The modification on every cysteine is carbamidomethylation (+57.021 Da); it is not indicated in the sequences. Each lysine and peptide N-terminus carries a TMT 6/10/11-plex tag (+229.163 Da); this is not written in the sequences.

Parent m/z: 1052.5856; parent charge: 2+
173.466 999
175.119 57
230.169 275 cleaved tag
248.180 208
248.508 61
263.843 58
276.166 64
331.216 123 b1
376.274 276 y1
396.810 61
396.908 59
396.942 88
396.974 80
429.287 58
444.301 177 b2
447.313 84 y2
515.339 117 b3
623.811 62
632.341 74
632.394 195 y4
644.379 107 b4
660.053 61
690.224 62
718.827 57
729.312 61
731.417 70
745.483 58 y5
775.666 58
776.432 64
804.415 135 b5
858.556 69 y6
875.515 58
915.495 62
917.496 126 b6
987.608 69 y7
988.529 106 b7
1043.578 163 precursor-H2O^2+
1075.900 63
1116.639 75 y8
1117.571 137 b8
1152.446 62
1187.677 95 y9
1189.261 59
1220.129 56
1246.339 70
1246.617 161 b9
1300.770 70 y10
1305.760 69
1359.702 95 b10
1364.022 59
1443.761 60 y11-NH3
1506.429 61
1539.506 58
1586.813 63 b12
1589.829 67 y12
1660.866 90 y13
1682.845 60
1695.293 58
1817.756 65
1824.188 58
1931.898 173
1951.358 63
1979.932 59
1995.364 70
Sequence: TIAECLAEELINAAK
ID confidence: firm
Could also be: none close
Precursor mass error: -4.0 ppm; Backbone bonds with an ion: 14 of 14; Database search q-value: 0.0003; Protein match: 40S ribosomal protein s5-like protein (CTHT_0015350, G0S1Z0); Observed mass: 2103.157 Da

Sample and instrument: Origin (species): Thermochaetoides thermophila. Experimental condition: strain: CGMCC 3.17990; material: mycelium; medium: CCM medium; time: 3 days growth; temperature: 30, 50 and 55 °C mixed in one TMT set; fraction: 4. enzyme=trypsin. Run on Q Exactive Plus, fragmented with HCD.